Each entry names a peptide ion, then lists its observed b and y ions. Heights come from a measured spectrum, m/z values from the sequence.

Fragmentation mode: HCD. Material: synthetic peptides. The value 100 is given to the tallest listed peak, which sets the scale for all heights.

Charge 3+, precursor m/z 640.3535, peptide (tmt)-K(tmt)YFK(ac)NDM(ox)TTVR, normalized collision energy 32
    175.119=47.0 "y1"
    274.187=7.0 "y2"
    294.218=16.0 "b1²⁺"
    375.235=17.0 "y3"
    375.749=15.0 "b2²⁺"
    449.284=15.0 "b3²⁺"
    476.283=8.0 "y4"
    534.336=28.0 "b4²⁺"
    587.428=5.0 "b1"
    591.358=19.0 "b5²⁺"
    623.318=16.0 "y5"
    648.871=100.0 "b6²⁺"
    722.389=6.0 "b7²⁺"
    772.913=4.0 "b8²⁺"
    823.437=4.0 "b9²⁺"
    852.388=4.0 "y7"
    872.971=4.0 "b10²⁺"
    897.560=3.0 "b3"
    1022.494=3.0 "y8"

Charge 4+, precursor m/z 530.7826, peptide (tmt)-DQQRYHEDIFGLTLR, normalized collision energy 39
    175.119=13.0 "y1"
    288.203=4.0 "y2"
    345.197=9.0 "b1"
    353.184=4.0 "b6³⁺"
    379.211=8.0 "b4²⁺"
    389.251=16.0 "y3"
    396.198=7.0 "b7³⁺"
    434.541=59.0 "b8³⁺"
    460.743=6.0 "b5²⁺"
    473.256=2.0 "b2"
    502.335=8.0 "y4"
    507.272=2.0 "y12³⁺"
    521.258=1.0 "b10³⁺"
    529.272=24.0 "b6²⁺"
    559.356=45.0 "y5"
    593.794=8.0 "b7²⁺"
    651.307=100.0 "b8²⁺"
    706.425=19.0 "y6"
    707.849=5.0 "b9²⁺"
    781.383=1.0 "b10²⁺"
    809.894=2.0 "b11²⁺"
    819.509=2.0 "y7"

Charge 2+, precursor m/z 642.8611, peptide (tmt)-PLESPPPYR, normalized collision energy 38
    175.119=64.0 "y1"
    327.223=3.0 "b1"
    338.182=3.0 "y2"
    435.235=7.0 "y3"
    440.307=26.0 "b2"
    532.288=10.0 "y4"
    569.350=61.0 "b3"
    629.341=55.0 "y5"
    656.382=100.0 "b4"
    716.373=49.0 "y6"
    753.434=7.0 "b5"
    845.415=16.0 "y7"
    850.487=1.0 "b6"
    958.499=10.0 "y8"

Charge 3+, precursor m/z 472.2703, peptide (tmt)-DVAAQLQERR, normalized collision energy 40
    166.114=41.0 "y2²⁺"
    175.119=59.0 "y1"
    230.635=2.0 "y3²⁺"
    294.664=2.0 "y4²⁺"
    331.220=8.0 "y2"
    345.197=41.0 "b1"
    351.206=4.0 "y5²⁺"
    444.266=62.0 "b2"
    450.754=5.0 "y7²⁺"
    460.263=3.0 "y3"
    486.273=7.0 "y8²⁺"
    515.303=100.0 "b3"
    535.807=24.0 "y9²⁺"
    586.340=56.0 "b4"
    588.321=6.0 "y4"
    620.846=3.0 "b9²⁺"
    701.405=4.0 "y5"
    714.398=28.0 "b5"
    827.482=5.0 "b6"
    829.464=2.0 "y6"
    900.501=3.0 "y7"
    955.541=7.0 "b7"
    971.538=2.0 "y8"
    1084.584=2.0 "b8"

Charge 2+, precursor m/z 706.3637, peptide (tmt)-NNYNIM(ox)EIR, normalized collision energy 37
    175.119=96.0 "y1"
    288.203=100.0 "y2"
    344.213=29.0 "b1"
    417.246=11.0 "y3"
    458.256=31.0 "b2"
    621.319=28.0 "b3"
    735.362=69.0 "b4"
    848.446=34.0 "b5"

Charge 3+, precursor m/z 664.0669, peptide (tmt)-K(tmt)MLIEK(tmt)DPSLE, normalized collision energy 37
    148.060=25.0 "y1"
    261.145=25.0 "y2"
    294.218=50.0 "b1²⁺"
    359.738=85.0 "b2²⁺"
    416.280=100.0 "b3²⁺"
    445.229=35.0 "y4"
    472.822=40.0 "b4²⁺"
    537.343=35.0 "b5²⁺"
    587.428=30.0 "b1"
    715.972=10.0 "b6²⁺"
    718.469=15.0 "b2"
    773.486=45.0 "b7²⁺"
    831.553=25.0 "b3"
    865.528=5.0 "b9²⁺"
    917.514=80.0 "y6"
    944.637=15.0 "b4"
    1046.557=15.0 "y7"
    1073.679=10.0 "b5"
    1159.641=10.0 "y8"
    1403.765=5.0 "y10"

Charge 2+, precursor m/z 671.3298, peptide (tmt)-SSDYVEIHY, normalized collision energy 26
    319.140=52.0 "y2"
    432.224=11.0 "y3"
    519.261=14.0 "b3"
    561.267=3.0 "y4"
    580.793=49.0 "b8²⁺"
    682.325=14.0 "b4"
    781.393=19.0 "b5"
    823.398=4.0 "y6"
    910.436=100.0 "b6"
    1023.520=96.0 "b7"

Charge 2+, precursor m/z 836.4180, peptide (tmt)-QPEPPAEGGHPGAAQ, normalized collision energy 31
    147.076=3.0 "y1"
    218.114=3.0 "y2"
    346.172=3.0 "y4"
    358.229=68.0 "b1"
    443.225=100.0 "y5"
    455.282=2.0 "b2"
    544.760=6.0 "y12²⁺"
    580.284=5.0 "y6"
    584.324=43.0 "b3"
    615.309=26.0 "b10²⁺"
    637.305=1.0 "y7"
    657.807=1.0 "y14²⁺"
    663.836=2.0 "b11²⁺"
    681.377=3.0 "b4"
    692.346=17.0 "b12²⁺"
    694.327=7.0 "y8"
    727.865=38.0 "b13²⁺"
    763.383=38.0 "b14²⁺"
    823.369=2.0 "y9"
    849.467=4.0 "b6"
    894.406=1.0 "y10"
    978.509=10.0 "b7"
    991.459=3.0 "y11"
    1035.531=3.0 "b8"
    1088.512=25.0 "y12"
    1092.552=17.0 "b9"
    1229.611=39.0 "b10"
    1314.607=23.0 "y14"